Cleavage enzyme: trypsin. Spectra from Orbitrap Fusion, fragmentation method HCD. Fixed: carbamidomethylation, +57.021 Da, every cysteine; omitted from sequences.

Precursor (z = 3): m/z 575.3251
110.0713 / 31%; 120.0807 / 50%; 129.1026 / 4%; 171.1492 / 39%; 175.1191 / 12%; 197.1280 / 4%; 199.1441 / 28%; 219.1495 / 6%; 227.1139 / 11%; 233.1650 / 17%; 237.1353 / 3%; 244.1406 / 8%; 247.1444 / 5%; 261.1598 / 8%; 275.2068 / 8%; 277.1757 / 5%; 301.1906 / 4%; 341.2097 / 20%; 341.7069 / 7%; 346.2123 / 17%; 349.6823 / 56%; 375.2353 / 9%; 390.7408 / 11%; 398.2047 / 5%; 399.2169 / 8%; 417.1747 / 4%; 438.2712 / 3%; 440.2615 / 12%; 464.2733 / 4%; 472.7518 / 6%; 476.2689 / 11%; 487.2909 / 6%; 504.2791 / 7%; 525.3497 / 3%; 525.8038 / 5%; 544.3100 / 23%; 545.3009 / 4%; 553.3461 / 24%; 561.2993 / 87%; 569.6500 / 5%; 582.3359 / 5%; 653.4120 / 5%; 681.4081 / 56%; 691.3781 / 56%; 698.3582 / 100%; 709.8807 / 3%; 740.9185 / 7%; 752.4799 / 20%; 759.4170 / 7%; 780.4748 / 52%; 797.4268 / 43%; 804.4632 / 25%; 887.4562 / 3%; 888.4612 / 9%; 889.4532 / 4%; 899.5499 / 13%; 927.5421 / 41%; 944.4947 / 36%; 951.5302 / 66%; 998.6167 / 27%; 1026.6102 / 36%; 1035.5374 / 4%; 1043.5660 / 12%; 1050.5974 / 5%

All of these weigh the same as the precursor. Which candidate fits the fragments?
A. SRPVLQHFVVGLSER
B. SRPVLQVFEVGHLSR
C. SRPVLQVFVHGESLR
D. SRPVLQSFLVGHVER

SRPVLQVFVHGESLR, option C. Count the b and y ions that match: 12 for A, 18 for B, 24 for C and 9 for D.

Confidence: secure
Assigned peaks:
m/z 175.1191: y1
m/z 375.2353: y3
m/z 504.2791: y4
m/z 561.2993: y5
m/z 698.3582: y6
m/z 349.6823: y6(2+)
m/z 797.4268: y7
m/z 399.2169: y7(2+)
m/z 944.4947: y8
m/z 472.7518: y8(2+)
m/z 1043.5660: y9
m/z 740.9185: y13(2+)
m/z 244.1406: b2
m/z 440.2615: b4
m/z 553.3461: b5
m/z 277.1757: b5(2+)
m/z 681.4081: b6
m/z 341.2097: b6(2+)
m/z 780.4748: b7
m/z 390.7408: b7(2+)
m/z 927.5421: b8
m/z 464.2733: b8(2+)
m/z 1026.6102: b9
m/z 582.3359: b10(2+)
m/z 227.1139: b2-NH3
m/z 709.8807: b13-H2O(2+)
m/z 525.3497: a5
m/z 653.4120: a6
m/z 752.4799: a7
m/z 899.5499: a8
m/z 998.6167: a9
m/z 569.6500: parent-NH3(3+)
m/z 197.1280: internal-PV
m/z 219.1495: internal-VF-CO
m/z 237.1353: internal-VH
m/z 247.1444: internal-VF
m/z 438.2712: internal-PVLQ
m/z 110.0713: imm H
m/z 120.0807: imm F
Likely co-fragmented peptide: VVFIFGPDKK [z=2] - b2 199.1441, y2 275.2068, b3 346.2123, y4 487.2909, y5 544.3100, y6 691.3781, y7 804.4632, y8 951.5302, y9 1050.5974